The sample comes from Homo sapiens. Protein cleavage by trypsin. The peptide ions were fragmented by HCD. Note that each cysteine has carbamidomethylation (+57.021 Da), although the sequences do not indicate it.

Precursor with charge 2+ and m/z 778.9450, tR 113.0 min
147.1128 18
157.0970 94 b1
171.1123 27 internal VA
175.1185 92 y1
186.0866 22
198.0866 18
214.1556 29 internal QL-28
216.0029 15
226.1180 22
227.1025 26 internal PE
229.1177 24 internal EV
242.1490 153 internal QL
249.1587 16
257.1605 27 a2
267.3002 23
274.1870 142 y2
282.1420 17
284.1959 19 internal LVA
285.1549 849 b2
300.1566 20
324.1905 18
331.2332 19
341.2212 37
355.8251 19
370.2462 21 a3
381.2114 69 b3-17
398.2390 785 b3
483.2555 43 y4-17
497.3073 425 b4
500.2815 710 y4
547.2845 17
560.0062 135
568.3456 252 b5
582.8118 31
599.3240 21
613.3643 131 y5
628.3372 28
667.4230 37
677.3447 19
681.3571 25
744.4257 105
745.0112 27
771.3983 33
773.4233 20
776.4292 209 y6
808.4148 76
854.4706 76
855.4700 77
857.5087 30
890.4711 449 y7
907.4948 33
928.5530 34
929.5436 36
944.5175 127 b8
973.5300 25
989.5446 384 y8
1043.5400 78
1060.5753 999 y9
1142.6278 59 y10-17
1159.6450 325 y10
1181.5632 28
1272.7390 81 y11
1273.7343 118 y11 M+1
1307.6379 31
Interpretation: [Carbamyl]-IQLVAVNYIPEVR
Chance of being right: 99%
Other candidates: none in contention
Mods: carbamylation on the N-terminus; Molecular formula: C71H117N19O20; Mass error: +2.1 ppm; Intensity explained: 84%; From protein: Dynactin subunit 4 (DCTN4, Q9UJW0); Position in protein: 298-310; Organism: Homo sapiens; Order not fixed by the main ion series: P10-E11